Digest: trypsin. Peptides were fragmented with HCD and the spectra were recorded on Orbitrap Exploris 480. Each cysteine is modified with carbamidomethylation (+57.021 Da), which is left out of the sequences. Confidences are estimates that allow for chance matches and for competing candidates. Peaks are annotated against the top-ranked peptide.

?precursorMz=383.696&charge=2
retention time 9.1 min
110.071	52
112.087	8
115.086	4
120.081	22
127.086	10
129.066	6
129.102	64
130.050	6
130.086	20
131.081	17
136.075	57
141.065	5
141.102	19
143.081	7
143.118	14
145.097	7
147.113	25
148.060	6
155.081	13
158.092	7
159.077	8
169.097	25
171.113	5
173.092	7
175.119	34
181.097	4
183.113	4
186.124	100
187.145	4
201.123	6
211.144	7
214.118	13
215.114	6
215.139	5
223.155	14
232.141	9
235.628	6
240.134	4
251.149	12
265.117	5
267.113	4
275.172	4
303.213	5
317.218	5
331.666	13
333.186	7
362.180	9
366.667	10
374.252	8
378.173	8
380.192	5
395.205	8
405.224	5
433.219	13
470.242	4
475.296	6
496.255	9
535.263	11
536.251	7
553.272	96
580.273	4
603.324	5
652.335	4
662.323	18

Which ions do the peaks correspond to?
- imm. R-NH3, 112.087
- int GT-CO, 131.081
- imm. Y, 136.075
- int GT-H2O, 141.065
- y1-NH3, 158.092
- int GT, 159.077
- y1, 175.119
- a2, 186.124
- b2, 214.118
- y2-NH3, 215.114
- y2, 232.141
- int TY, 265.117
- y3-NH3, 378.173
- y3, 395.205
- y4, 496.255
- y5-H2O, 535.263
- y5-NH3, 536.251
- y5, 553.272
- y6, 652.335

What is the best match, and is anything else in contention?
NVGTYGR (0.99)